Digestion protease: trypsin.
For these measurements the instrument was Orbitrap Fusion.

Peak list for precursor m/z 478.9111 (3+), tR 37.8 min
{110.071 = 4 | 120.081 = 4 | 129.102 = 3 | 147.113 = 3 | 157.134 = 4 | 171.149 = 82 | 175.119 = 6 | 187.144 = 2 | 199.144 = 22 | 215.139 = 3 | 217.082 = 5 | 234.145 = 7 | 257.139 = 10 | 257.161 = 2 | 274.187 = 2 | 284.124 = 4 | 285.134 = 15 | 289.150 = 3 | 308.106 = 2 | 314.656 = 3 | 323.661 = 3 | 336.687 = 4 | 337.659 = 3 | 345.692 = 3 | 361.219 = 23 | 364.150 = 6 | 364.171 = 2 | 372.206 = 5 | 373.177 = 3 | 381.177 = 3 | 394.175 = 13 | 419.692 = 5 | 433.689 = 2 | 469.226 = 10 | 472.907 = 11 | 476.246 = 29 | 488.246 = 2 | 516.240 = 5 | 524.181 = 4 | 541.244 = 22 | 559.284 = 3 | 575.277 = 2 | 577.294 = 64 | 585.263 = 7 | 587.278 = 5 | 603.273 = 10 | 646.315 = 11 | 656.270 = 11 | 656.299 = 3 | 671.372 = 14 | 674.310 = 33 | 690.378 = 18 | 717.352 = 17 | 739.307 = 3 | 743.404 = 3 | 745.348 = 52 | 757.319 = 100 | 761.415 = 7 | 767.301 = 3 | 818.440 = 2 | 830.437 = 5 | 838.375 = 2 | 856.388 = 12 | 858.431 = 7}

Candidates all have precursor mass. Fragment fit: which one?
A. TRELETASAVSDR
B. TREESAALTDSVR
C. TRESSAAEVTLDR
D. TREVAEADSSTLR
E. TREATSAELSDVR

Final answer: B, TREESAALTDSVR. How many b and y ions match? 2 for A, 16 for B, 1 for C, 1 for D and 7 for E.

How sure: 0.99
Identified fragments: y5 577.294 | b7 745.348 | b6 674.310 | y4 476.246 | y3 361.219 | y6 690.378 | a7 717.352 | a6 646.315 | parent-18^3 472.907 | b5 603.273 | y7 761.415 | b8 858.431 | b5-18 585.263 | y1 175.119 | y7-18^2 372.206 | int ES 217.082 | b4 516.240 | a8 830.437 | y6-18^2 336.687 | y5^2 289.150 | y5-18 559.284 | b6^2 337.659 | y7-18 743.404 | b7^2 373.177 | b6-18 656.299 | int LT 215.139 | y6^2 345.692 | y2-17 257.161 | b7-18^2 364.171 | y2 274.187 | a5 575.277 | a4 488.246 | int LT-28 187.144